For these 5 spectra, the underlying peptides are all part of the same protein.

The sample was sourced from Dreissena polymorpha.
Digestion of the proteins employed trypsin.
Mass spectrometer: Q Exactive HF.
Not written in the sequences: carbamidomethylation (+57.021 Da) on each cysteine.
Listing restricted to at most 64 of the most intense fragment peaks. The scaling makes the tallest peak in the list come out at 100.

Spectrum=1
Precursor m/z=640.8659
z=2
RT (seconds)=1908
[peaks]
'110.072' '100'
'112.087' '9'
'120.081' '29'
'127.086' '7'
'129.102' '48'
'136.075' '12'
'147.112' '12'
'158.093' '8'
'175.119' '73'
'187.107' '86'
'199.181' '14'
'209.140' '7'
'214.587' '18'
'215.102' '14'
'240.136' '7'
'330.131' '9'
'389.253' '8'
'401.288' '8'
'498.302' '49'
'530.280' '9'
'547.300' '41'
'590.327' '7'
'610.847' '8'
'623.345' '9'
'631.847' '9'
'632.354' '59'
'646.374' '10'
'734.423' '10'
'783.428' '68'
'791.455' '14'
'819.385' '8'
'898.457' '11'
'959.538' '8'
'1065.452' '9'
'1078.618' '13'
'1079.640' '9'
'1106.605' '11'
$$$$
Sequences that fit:
1. LIRDHVGPAFR	almost certain
Fragment matches: 110.07 imm(H), 112.09 imm(R-NH3), 120.08 imm(F), 158.09 y1-NH3, 175.12 y1, 199.18 a2, 498.30 b4, 530.28 y5-NH3, 547.30 y5, 632.35 parent-NH3 2+, 646.37 y6, 734.42 b6, 783.43 y7, 791.46 b7, 898.46 y8, 959.54 b9, 1078.62 a10, 1106.61 b10

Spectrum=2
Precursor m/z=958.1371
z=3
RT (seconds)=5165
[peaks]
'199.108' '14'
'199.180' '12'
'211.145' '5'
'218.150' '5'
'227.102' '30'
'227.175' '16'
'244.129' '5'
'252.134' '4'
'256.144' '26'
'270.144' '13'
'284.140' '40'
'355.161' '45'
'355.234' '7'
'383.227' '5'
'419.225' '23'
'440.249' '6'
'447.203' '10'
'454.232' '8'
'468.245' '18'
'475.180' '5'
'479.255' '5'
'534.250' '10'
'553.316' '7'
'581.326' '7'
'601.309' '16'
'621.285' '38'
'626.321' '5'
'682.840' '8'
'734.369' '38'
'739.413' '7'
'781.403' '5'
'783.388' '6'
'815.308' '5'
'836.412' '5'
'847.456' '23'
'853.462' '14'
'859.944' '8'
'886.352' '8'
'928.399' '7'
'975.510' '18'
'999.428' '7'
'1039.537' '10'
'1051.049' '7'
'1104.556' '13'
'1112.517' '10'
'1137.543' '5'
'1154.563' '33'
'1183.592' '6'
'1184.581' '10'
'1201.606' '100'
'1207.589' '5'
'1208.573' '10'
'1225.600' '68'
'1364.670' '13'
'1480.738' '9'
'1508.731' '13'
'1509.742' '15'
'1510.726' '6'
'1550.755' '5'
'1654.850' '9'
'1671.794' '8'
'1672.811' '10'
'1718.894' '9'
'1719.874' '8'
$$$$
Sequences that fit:
1. LLIFDHNWDAPWYPEQILSDSNAK	almost certain
Fragment matches: 199.11 internal-PE-CO, 199.18 a2, 218.15 y2, 227.10 internal-PE, 227.18 b2, 256.14 internal-PW-CO, 284.14 internal-PW, 355.16 internal-PEQ, 355.23 internal-QIL, 419.23 y4, 447.20 internal-PWY, 468.25 internal-PEQI, 479.26 y9-H2O 2+, 534.25 y5, 581.33 internal-PEQIL, 601.31 y11 2+, 621.29 y6, 682.84 y12 2+, 734.37 y7, 739.41 b6, 847.46 y8, 853.46 b7, 975.51 y9, 1039.54 b8, 1104.56 y10, 1137.54 b9-NH3, 1154.56 b9, 1183.59 y11-H2O, 1184.58 y11-NH3, 1201.61 y11, 1207.59 b10-H2O, 1208.57 b10-NH3, 1225.60 b10, 1364.67 y12, 1480.74 a12, 1508.73 b12, 1509.74 b12 iso1, 1550.76 y13, 1671.79 b13, 1672.81 b13 iso1

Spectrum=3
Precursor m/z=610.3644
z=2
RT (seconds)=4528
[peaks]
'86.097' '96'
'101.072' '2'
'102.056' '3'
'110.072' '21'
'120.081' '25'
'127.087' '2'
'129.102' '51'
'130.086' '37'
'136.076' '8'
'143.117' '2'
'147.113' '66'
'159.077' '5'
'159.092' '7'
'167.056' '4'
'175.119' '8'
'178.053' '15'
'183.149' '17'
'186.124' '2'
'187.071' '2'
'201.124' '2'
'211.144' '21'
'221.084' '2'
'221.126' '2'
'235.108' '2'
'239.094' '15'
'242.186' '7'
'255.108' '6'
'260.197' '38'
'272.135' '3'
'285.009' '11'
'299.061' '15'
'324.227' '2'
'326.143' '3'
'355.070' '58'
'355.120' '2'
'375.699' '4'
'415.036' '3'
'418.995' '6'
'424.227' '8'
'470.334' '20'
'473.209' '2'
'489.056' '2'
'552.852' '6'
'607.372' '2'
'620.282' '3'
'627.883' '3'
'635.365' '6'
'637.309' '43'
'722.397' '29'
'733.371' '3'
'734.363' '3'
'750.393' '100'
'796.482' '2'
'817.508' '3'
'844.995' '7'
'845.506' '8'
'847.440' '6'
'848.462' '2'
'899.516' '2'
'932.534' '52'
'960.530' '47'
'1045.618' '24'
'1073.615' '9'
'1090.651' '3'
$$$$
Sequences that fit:
1. DRAFFIPIIK	almost certain
Fragment matches: 86.10 imm(L/I), 120.08 imm(F), 129.10 y1-H2O, 130.09 y1-NH3, 147.11 y1, 183.15 internal-IP-CO, 211.14 internal-IP, 242.19 y2-H2O, 255.11 b2-NH3, 260.20 y2, 272.14 b2, 324.23 internal-IPI, 326.14 b3-NH3, 375.70 b6 2+, 424.23 b7 2+, 470.33 y4, 473.21 b4-NH3, 552.85 y9 2+, 620.28 b5-NH3, 637.31 b5, 722.40 a6, 733.37 b6-NH3, 750.39 b6, 847.44 b7, 932.53 a8, 960.53 b8, 1045.62 a9, 1073.62 b9

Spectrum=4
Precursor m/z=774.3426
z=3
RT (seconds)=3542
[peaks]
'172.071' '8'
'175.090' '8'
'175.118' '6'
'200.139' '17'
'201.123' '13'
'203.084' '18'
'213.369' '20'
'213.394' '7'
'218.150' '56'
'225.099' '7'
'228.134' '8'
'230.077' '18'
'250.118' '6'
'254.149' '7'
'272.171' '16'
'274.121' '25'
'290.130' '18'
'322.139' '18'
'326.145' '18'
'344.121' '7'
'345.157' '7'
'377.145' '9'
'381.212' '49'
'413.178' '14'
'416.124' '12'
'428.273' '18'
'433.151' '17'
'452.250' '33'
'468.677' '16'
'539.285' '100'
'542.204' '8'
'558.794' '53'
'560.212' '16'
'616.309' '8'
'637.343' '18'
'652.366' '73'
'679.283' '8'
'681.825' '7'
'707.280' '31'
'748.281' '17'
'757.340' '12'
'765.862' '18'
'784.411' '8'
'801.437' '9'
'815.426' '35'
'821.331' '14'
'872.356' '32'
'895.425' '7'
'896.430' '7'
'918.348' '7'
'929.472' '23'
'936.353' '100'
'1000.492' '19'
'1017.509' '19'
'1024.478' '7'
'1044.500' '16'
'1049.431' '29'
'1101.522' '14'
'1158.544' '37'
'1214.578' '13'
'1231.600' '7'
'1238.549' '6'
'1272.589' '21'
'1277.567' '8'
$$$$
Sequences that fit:
1. TSHSM(ox)FGGDLNGGDNYLSAYAK	almost certain
Fragment matches: 172.07 internal-NG, 200.14 y2-H2O, 201.12 y2-NH3, 218.15 y2, 225.10 internal-SH, 228.13 internal-LN, 230.08 internal-DN, 322.14 internal-SAY, 326.15 b3, 344.12 internal-NGGD, 377.15 internal-FGGD, 381.21 y3, 413.18 b4, 452.25 y4, 468.68 b9 2+, 539.29 y5, 542.20 b5-H2O, 560.21 b5, 652.37 y6, 679.28 a6, 707.28 b6, 815.43 y7, 821.33 b8, 872.36 b9-CH4SO, 918.35 b9-H2O, 929.47 y8, 936.35 b9, 1044.50 y9, 1049.43 b10, 1101.52 y10, 1158.54 y11, 1272.59 y12
Looks chimeric with: WMDVSEFPERPR (2+), giving 175.12 y1, 272.17 y2, 428.27 y3, 433.15 b3, 801.44 y6, 1017.51 y8, 1231.60 y10, 1277.57 b10

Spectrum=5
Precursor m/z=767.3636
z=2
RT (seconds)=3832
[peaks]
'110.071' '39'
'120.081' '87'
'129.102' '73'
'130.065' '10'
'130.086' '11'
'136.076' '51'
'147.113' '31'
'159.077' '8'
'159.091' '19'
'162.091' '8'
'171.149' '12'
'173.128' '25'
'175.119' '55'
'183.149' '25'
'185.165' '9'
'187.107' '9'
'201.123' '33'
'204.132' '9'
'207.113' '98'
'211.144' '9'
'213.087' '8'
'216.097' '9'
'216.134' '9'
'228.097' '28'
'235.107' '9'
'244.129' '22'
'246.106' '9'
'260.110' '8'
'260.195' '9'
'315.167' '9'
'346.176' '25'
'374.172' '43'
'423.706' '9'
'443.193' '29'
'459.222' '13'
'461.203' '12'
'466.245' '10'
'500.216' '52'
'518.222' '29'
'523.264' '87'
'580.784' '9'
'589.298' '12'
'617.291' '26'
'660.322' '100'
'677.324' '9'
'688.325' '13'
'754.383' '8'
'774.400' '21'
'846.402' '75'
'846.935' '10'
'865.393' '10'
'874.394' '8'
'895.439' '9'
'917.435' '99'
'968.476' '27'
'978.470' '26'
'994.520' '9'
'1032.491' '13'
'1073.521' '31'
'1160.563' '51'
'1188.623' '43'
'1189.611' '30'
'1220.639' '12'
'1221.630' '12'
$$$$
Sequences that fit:
1. (pyro)-QYVSGVAWHGYAGR	almost certain
Fragment matches: 110.07 imm(H), 136.08 imm(Y), 159.09 imm(W), 175.12 y1, 187.11 internal-VS, 207.11 internal-YA-CO, 235.11 internal-YA, 244.13 internal-VSG, 315.17 internal-SGVA, 346.18 a3, 374.17 b3, 423.71 y7 2+, 443.19 b4-H2O, 459.22 y8 2+, 461.20 b4, 466.25 y4, 500.22 b5-H2O, 518.22 b5, 523.26 y5, 580.78 y11 2+, 589.30 a6, 617.29 b6, 660.32 y6, 688.33 b7, 846.40 y7, 874.39 b8, 917.44 y8, 1073.52 y10, 1160.56 y11

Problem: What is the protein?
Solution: Glucosylceramidase (DPMN_085471, A0A9D4BLY6).

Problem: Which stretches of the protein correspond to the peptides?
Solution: DRAFFIPIIK (150-159), TSHSMFGGDLNGGDNYLSAYAK (183-204), LIRDHVGPAFR (249-259), LLIFDHNWDAPWYPEQILSDSNAK (267-290), QYVSGVAWHGYAGR (291-304).

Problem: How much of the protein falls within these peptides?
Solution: 19%, that is 81 of 430 residues.